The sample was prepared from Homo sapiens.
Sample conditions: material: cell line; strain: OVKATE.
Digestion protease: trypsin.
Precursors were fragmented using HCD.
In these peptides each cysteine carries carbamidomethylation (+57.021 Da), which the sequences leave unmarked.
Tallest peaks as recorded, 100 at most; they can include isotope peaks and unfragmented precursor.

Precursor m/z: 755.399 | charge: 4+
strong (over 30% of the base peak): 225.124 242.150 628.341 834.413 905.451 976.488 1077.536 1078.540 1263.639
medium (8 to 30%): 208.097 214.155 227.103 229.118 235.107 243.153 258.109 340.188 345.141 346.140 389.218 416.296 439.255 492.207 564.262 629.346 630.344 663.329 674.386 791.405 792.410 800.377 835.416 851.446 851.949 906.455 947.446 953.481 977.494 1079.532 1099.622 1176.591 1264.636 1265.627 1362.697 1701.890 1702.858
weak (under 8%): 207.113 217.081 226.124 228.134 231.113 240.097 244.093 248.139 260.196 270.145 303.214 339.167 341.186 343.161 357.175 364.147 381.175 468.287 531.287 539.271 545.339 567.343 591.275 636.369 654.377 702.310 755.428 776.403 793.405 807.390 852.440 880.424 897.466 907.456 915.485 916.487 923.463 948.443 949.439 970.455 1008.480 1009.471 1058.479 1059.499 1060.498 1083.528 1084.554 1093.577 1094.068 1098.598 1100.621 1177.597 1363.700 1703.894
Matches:
1) LQFSEQVENIKPEIVSVTAACEELRK as its M+1 isotope (90%)
Elemental formula: C131H217N35O44S
Monoisotopic mass: 3016.5539 Da
Explained intensity: 65%
Protein's organism: Homo sapiens
Precursor neutral mass: 3017.567 Da (M+1 peak)
Interpreted peaks:
internal-FS-CO	207.113
a2	214.155
internal-SE	217.081
b2-NH3	225.124
internal-PE	227.103
internal-QV	228.134
internal-VE	229.118
internal-FS	235.107
internal-EQ-H2O	240.097
b2	242.150
b2 iso1	243.153
internal-EN	244.093
internal-EQ	258.109
y2	303.214
internal-EQV-H2O	339.167
internal-PEI	340.188
internal-VEN	343.161
internal-SEQ	345.141
internal-FSE-H2O	346.140
internal-EQV	357.175
internal-FSE	364.147
b3	389.218
y3	416.296
internal-PEIV	439.255
internal-QFSE	492.207
y9(2+)	539.271
y4	545.339
y5	674.386
y6	834.413
y6 iso1	835.416
y15(2+)	851.446
y15(2+) iso1	851.949
y7	905.451
y7 iso1	906.455
y7 iso2	907.456
y16(2+)	915.485
y8	976.488
y8 iso1	977.494
b9-NH3	1058.479
y9	1077.536
y9 iso1	1078.540
y19(2+)	1093.577
y11	1263.639
y11 iso1	1264.636
y12	1362.697
y12 iso1	1363.700
y15	1701.890